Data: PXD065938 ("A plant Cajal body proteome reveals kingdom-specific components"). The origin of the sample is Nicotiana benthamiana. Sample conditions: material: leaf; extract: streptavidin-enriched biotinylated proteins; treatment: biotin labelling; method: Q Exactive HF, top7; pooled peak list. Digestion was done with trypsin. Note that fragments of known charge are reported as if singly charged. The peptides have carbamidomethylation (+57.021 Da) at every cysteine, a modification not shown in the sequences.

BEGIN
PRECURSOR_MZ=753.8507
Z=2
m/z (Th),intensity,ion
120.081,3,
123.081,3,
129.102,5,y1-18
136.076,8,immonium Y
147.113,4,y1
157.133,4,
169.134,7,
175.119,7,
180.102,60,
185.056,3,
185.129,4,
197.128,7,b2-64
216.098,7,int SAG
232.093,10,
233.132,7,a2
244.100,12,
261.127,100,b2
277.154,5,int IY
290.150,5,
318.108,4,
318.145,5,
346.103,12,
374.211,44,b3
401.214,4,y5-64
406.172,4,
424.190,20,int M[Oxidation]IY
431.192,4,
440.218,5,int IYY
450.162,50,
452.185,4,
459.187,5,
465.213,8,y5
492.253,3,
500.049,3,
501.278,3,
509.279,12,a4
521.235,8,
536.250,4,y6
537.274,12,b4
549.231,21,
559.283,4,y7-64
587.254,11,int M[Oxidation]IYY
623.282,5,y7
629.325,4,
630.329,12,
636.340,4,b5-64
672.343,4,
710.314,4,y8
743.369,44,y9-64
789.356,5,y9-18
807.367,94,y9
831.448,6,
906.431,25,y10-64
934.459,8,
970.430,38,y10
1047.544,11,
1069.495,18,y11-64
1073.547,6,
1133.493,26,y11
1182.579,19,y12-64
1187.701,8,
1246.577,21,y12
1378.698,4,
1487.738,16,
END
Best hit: IM[Oxidation]IYYPSSAGGGM[Oxidation]K (99%)
Modified residues: oxidation on M2 and oxidation on M13
Chemical formula: C66H103N15O21S2
Calculated mass: 1505.6894 Da
Intensity explained: 63%
Order not fixed by the main ion series: I1-M2, G10-M13